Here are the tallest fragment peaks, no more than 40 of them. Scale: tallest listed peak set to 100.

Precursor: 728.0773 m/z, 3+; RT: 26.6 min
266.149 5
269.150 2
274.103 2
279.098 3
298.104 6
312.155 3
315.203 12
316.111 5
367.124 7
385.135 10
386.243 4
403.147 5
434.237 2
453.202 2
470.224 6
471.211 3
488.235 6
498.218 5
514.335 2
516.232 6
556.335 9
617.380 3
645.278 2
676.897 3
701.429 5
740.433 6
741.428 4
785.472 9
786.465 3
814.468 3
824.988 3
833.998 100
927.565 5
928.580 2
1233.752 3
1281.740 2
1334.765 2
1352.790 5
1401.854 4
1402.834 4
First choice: EADSLPPAPAPVLALPEKAPAK
Estimated confidence: 90%
Formula: C100H164N24O30; Calculated mass: 2181.2045 Da; Mass error: +2.5 ppm; Matched intensity: 75%; Backbone bonds with an ion: 10 of 21; Precursor neutral mass: 2181.210 Da
Interpreted peaks: 266.149 internal-PPA, 274.103 internal-ADS, 298.104 b3-H2O, 315.203 y3, 316.111 b3, 385.135 b4-H2O, 386.243 y4, 403.147 b4, 434.237 internal-PPAPA, 488.235 a5, 498.218 b5-H2O, 514.335 y5, 516.232 b5, 617.380 y12(2+), 701.429 y14(2+), 740.433 y7, 785.472 y16(2+), 824.988 y17-H2O(2+), 833.998 y17(2+), 1233.752 y12, 1401.854 y14

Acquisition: The biological source of the sample is Myxococcus xanthus. Experimental condition: material: cells; treatment: biotin 100 µM and cephalexin 35 µg/ml; time: 4 h; medium: 1% CTT liquid medium; extract: streptavidin enrichment of biotinylated proteins, on-bead tryptic digest. Peptides were produced with trypsin as the protease. The measurements used Orbitrap Exploris 480 as the mass spectrometer and HCD for fragmentation.